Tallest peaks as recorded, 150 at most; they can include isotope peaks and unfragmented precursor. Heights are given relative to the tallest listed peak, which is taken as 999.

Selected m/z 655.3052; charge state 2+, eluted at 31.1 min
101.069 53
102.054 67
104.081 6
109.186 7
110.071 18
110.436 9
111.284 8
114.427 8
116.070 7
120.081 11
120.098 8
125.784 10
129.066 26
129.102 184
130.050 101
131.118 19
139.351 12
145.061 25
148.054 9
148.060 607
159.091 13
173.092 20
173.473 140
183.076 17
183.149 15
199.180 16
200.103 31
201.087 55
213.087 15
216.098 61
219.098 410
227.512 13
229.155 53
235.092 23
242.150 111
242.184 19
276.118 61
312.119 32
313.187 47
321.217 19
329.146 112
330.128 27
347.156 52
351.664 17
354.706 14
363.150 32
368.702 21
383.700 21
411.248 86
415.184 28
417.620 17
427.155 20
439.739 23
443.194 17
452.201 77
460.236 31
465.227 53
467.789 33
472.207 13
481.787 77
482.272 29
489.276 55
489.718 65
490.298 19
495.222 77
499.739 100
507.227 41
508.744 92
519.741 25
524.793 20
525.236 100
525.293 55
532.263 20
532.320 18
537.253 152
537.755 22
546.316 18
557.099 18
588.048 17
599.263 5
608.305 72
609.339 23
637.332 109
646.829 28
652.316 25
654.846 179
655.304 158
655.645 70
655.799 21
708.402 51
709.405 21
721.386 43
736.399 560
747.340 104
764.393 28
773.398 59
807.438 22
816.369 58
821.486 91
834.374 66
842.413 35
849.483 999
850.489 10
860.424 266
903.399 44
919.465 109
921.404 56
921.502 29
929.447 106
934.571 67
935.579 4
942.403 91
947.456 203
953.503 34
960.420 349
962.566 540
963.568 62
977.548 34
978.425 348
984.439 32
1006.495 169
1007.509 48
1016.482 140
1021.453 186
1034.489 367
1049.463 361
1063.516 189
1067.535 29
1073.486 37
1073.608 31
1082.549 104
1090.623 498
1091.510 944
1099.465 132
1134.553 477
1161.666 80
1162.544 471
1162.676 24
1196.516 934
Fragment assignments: 148.060 y(1) | 219.098 y(2) | 276.118 y(3) | 363.150 y(4) | 984.439 y(10) | 1099.465 y(11) | 1196.516 y(12) | 482.272 b(4) | 773.398 b(7) | 860.424 b(8) | 947.456 b(9) | 1034.489 b(10) | 1091.510 b(11) | 1162.544 b(12) | 130.050 y(1)-H2O | 201.087 y(2)-H2O | 842.413 b(8)-H2O | 929.447 b(9)-H2O | 465.227 b(9)-H2O^2+ | 1016.482 b(10)-H2O | 508.744 b(10)-H2O^2+ | 537.253 b(11)-H2O^2+ | 183.149 a(2) | 919.465 a(9) | 1006.495 a(10) | 1063.516 a(11) | 1134.553 a(12) | 655.304 precursor^2+ | 216.098 internal SGA | 102.054 imm. E | 120.081 imm. F | 537.755 b(11)-H2O^2+ 13C
Putative IDs:
1) IPDRFSGSSSGAE [0.99]
Monoisotopic mass: 1308.5946 Da; Precursor error: +0.9 ppm; Explained intensity: 45%; Cleavages seen: 10 of 12; From protein: Immunoglobulin lambda variable 4-69 (IGLV4-69, A0A075B6H9); Residues: 82-94; Organism: Homo sapiens; Stretches of unproven order: F5-G7

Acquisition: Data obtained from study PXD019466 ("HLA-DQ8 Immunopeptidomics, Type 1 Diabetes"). The analysed material came from Homo sapiens. The sample: material: B lymphoblastoid cells (EBV-transformed), HLA-DQ8 immunopurified peptides; extract: anti-HLA-DQ immunoaffinity, acid elution. Which protease was used? None; the peptides were measured undigested. Data acquired on Orbitrap Fusion.